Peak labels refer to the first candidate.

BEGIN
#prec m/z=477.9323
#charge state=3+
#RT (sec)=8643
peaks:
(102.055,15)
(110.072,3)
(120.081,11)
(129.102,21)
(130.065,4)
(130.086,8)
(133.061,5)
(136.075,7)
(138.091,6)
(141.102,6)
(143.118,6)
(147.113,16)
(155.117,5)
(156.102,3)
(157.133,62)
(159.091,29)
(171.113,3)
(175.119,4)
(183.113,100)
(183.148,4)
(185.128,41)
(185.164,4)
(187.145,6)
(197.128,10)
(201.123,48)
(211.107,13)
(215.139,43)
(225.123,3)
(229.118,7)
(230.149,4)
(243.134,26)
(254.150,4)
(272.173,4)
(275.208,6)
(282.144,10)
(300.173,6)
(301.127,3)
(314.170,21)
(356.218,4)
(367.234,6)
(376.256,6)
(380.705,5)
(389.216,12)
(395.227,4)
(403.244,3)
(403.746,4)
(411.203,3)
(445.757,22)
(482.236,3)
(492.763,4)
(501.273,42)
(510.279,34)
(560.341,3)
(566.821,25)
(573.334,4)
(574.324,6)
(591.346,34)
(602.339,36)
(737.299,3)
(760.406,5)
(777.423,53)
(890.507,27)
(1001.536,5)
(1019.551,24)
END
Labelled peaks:
  147.113 y1
  275.208 y2
  376.256 y3
  591.346 y5
  777.423 y6
  389.216 y6^2+
  890.507 y7
  445.757 y7^2+
  1019.551 y8
  510.279 y8^2+
  566.821 y9^2+
  602.339 y10^2+
  229.118 b2
  129.102 y1-18
  130.086 y1-17
  230.149 y4-18^2+
  573.334 y5-18
  574.324 y5-17
  380.705 y6-17^2+
  1001.536 y8-18
  501.273 y8-18^2+
  211.107 b2-18
  282.144 b3-18
  395.227 b4-18
  102.055 a1
  201.123 a2
  143.118 internal-VA-28
  157.133 internal-AL-28
  171.113 internal-VA
  185.128 internal-AL
  215.139 internal-LE-28
  225.123 internal-LE-18
  243.134 internal-LE
  272.173 internal-LW-28
  300.173 internal-LW
  301.127 internal-WN
  314.170 internal-ALE
  356.218 internal-LEL
  159.091 immonium W
Peptide call: EVALELWNTTKK, 99%
Monoisotopic mass: 1430.7769 Da
Bond coverage: 9 of 11
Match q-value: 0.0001
Neutral mass: 1430.775 Da
Order taken from the database: E1-V2, N8-T9

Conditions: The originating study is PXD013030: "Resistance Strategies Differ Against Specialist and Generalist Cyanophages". Sample details: organism: Synechococcus; treatment: cyanophage infection. Digested with trypsin. The mass spectrometer used was Q Exactive, with HCD as the fragmentation method.